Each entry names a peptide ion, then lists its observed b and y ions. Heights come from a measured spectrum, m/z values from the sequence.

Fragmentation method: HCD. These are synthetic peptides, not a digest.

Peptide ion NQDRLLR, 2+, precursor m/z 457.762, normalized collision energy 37
175.119	100	y1
243.109	8	b2
279.198	60	y4++
288.203	34	y2
336.711	9	y5++
358.136	1	b3
400.741	8	y6++
401.287	33	y3
514.237	20	b4
557.388	2	y4
627.321	16	b5
672.415	1	y5
740.405	17	b6

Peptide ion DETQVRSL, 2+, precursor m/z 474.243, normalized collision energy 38
132.102	6	y1
219.134	10	y2
245.077	45	b2
346.124	5	b3
375.235	43	y3
474.303	90	y4
602.362	66	y5
703.410	100	y6
729.353	3	b6

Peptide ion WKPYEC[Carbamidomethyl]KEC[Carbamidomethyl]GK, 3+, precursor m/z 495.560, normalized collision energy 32
147.113	2	y1
204.134	3	y2
315.182	3	b2
364.165	6	y3
391.170	8	y6++
455.691	1	y7++
493.208	6	y4
537.223	12	y8++
585.750	100	y9++
621.302	4	y5
649.797	10	y10++
781.333	9	y6
910.376	14	y7
1073.439	9	y8
1170.492	1	y9

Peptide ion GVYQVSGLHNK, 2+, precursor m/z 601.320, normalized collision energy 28
147.113	8	y1
157.097	11	b2
261.156	19	y2
320.160	15	b3
398.215	22	y3
441.743	9	y8++
448.219	13	b4
511.299	5	y4
523.275	57	y9++
547.287	6	b5
568.320	22	y5
572.809	6	y10++
634.320	2	b6
655.352	96	y6
754.421	100	y7
804.425	3	b8
882.479	32	y8
941.484	5	b9
1045.542	39	y9
1055.527	4	b10

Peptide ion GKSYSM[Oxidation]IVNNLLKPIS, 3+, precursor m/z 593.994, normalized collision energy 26
106.050	30	y1
186.124	15	b2
219.134	5	y2
316.187	62	y3
335.647	12	b6++
335.729	5	y6++
392.189	18	b7++
436.219	5	b4
441.723	10	b8++
444.282	32	y4
449.771	8	y8++
498.745	5	b9++
555.766	32	b10++
557.366	100	y5
612.308	27	b11++
668.850	2	b12++
670.286	38	b6
670.450	22	y6
732.898	5	b13++
781.424	8	b14++
783.371	58	b7
837.966	22	b15++
882.439	20	b8
898.536	48	y8
996.482	8	b9
997.604	5	y9
1110.525	15	b10
1223.609	2	b11
1336.693	8	b12

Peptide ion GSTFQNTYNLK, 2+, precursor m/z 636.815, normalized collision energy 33
145.061	4	b2
147.113	56	y1
246.108	8	b3
260.197	30	y2
374.240	40	y3
393.177	3	b4
440.730	6	y7++
514.264	7	y8++
537.303	34	y4
638.351	33	y5
752.394	100	y6
880.452	74	y7
1027.521	44	y8
1128.568	7	y9

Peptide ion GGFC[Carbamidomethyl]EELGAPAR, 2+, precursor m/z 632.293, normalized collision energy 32
175.119	11	y1
246.156	1	y2
262.119	11	b3
343.209	48	y3
414.246	17	y4
422.149	5	b4
471.267	100	y5
501.737	5	y9++
551.192	3	b5
584.352	56	y6
680.234	3	b6
713.394	54	y7
793.319	2	b7
842.437	54	y8
921.377	1	b9
1002.467	27	y9